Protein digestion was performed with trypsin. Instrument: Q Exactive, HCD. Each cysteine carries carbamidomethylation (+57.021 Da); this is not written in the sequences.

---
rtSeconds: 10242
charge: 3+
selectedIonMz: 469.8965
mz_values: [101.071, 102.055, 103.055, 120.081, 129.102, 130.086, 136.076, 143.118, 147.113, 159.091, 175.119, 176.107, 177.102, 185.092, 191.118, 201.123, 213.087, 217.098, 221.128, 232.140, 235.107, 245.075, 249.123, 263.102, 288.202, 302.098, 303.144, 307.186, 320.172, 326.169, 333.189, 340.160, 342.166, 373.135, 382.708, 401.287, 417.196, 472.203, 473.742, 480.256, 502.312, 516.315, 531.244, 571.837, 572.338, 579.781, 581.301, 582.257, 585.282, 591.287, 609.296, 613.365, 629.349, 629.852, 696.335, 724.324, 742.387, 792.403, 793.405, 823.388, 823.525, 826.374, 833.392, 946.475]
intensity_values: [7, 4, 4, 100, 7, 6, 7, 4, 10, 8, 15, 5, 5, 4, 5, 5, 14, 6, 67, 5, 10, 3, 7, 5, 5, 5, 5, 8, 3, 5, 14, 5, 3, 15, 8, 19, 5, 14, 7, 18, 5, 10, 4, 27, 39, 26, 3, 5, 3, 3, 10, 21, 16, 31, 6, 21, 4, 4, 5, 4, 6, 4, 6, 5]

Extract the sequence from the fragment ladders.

In neutral form, the 3+ precursor at m/z 469.8965 has a mass of 1406.668 Da.

Reading the y ions from the C-terminus, with water plus a proton (19.018) as the start:
y1 175.119: +156.101 = R
y2 232.140: +57.021 = G
y3 333.189: +101.049 = T
y4 480.256: +147.067 = F
y5 609.296: +129.040 = E
y6 724.324: +115.028 = D
y7 823.388: +99.064 = V
Step from the final y ion to the whole peptide (MH+): 584.29 = a stretch that the mass alone does not identify

For the b series, read from the N-terminus and start from a proton (1.007):
b? 302.098: +301.091 = a gap, perhaps D + W
b? 373.135: +71.037 = A
b? 472.203: +99.068 = V
b? 585.282: +113.079 = L/I

From these steps alone: [301.091 Da]AVLVDEFTGR. I and L are not distinguished.

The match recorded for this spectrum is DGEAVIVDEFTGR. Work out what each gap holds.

301.091 = DGE (calculated 301.091)
Peptide mass: 1406.668 Da (calculated).

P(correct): 0.99
Peak annotations:
| m/z | ion |
|---|---|
| 102.055 | immonium E |
| 120.081 | immonium F |
| 175.119 | y1 |
| 232.140 | y2 |
| 302.098 | b3 |
| 333.189 | y3 |
| 373.135 | b4 |
| 472.203 | b5 |
| 480.256 | y4 |
| 585.282 | b6 |
| 591.287 | y5-18 |
| 609.296 | y5 |
| 724.324 | y6 |
| 823.388 | y7 |
Probably mixed in: FDYRPLPDLLR/3 at m/z 468.93, with b2 263.102, y2 288.202, y3 401.287, y4 516.315, y5 613.365, b6 792.403